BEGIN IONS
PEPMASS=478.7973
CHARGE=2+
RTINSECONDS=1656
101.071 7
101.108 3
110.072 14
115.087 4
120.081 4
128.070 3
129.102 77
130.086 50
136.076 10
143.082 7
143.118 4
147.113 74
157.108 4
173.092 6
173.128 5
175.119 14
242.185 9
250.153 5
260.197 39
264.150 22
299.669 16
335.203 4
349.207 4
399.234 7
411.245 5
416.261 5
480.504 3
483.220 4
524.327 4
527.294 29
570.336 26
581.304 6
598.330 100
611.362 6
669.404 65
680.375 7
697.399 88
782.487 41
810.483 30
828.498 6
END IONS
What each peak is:
* 101.071 = immonium Q
* 101.108 = immonium K
* 129.102 = y1-18
* 130.086 = y1-17
* 147.113 = y1
* 242.185 = y2-18
* 260.197 = y2
* 264.150 = b4(2+)
* 299.669 = b5(2+)
* 349.207 = b6(2+)
* 399.234 = b3
* 527.294 = b4
* 570.336 = a5
* 581.304 = b5-17
* 598.330 = b5
* 669.404 = a6
* 680.375 = b6-17
* 697.399 = b6
* 782.487 = a7
* 810.483 = b7
Leading candidate: REIQAVLK - high
Calculated monoisotopic mass: 955.5815 Da
Bonds covered: 5 of 7
Protein: LD45195p (Non2, Q9VZY0)
Position in protein: 11-18
Taxon: Drosophila melanogaster
Measured neutral mass: 955.580 Da

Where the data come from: The sample under study is from Drosophila melanogaster. Protein cleavage by trypsin. MS instrument: Q Exactive | fragmentation: HCD.